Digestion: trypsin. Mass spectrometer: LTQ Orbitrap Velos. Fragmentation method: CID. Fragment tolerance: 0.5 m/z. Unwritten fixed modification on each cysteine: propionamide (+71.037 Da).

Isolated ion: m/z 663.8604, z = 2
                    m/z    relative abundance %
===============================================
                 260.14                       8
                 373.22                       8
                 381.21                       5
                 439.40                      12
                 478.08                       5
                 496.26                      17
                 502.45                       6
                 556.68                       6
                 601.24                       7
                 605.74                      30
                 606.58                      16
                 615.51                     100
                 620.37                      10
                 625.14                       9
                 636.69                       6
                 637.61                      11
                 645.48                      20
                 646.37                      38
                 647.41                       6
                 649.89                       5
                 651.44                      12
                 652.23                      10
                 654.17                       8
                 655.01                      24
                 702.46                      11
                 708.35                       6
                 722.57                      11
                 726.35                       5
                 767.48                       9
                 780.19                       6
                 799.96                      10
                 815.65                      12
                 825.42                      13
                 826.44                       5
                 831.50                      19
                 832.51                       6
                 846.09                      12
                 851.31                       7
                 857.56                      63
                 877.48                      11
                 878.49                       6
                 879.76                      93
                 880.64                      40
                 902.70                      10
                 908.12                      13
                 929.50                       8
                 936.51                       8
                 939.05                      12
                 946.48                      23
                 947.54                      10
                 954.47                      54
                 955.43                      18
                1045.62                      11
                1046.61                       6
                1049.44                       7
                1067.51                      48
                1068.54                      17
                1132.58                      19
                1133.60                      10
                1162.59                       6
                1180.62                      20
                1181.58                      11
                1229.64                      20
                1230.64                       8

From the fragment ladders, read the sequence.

Precursor m/z 663.8604, charge 2+, neutral mass 1325.706 Da.

With water plus a proton (19.018) as the starting point, the y ladder from the C-terminus reads:
y2 260.14: +241.12 = a gap (could be K/Q + L/I, in either order)
y3 373.22: +113.08 = L/I
y4 502.45: +129.23 = E
y6 702.46: +200.01 = a gap (could be A + E, or L/I + S, or T + V, in either order)
y7 831.50: +129.04 = E
y8 946.48: +114.98 = D
y9 1045.62: +99.14 = V
y10 1132.58: +86.96 = S
y11 1229.64: +97.06 = P
From the final y ion to the whole peptide (MH+): 97.07 = P

Take a proton (1.007) as the start and read the b series from the N-terminus:
b 381.21: +380.20 = a gap, left open
b 496.26: +115.05 = D
b 726.35: +230.09 = a gap (could be D + D, or E + T, or M + V, in either order)
b 825.42: +99.07 = V
b 954.47: +129.05 = E
b 1067.51: +113.04 = L/I
b 1180.62: +113.11 = L/I
Spacing between the final b ion and MH+ minus water: 128.08 = K/Q

Joining the ladders at b 726.35 and y 702.46: 101.09 = T

The spectrum matches PPSVDETVEILK, whose calculated mass is 1325.708 Da. The masses do not tell L from I or K from Q, so that choice is not read from the ladders.

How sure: 99%
Assigned peaks: 615.51 y11^2+ | 954.47 b9 | 1067.51 b10 | 655.01 precursor-18^2+ | 946.48 y8 | 1229.64 y11 | 1180.62 b11 | 831.50 y7 | 1132.58 y10 | 955.43 b9 isotope | 496.26 b5 | 1068.54 b10 isotope | 825.42 b8 | 1045.62 y9 | 1181.58 b11 isotope | 702.46 y6 | 947.54 y8 isotope | 1133.60 y10 isotope | 373.22 y3 | 929.50 y8-17 | 260.14 y2 | 936.51 b9-18 | 1230.64 y11 isotope | 1049.44 b10-18 | 708.35 b7-18 | 832.51 y7 isotope | 1046.61 y9 isotope | 502.45 y4 | 1162.59 b11-18 | 726.35 b7 | 826.44 b8 isotope | 381.21 b4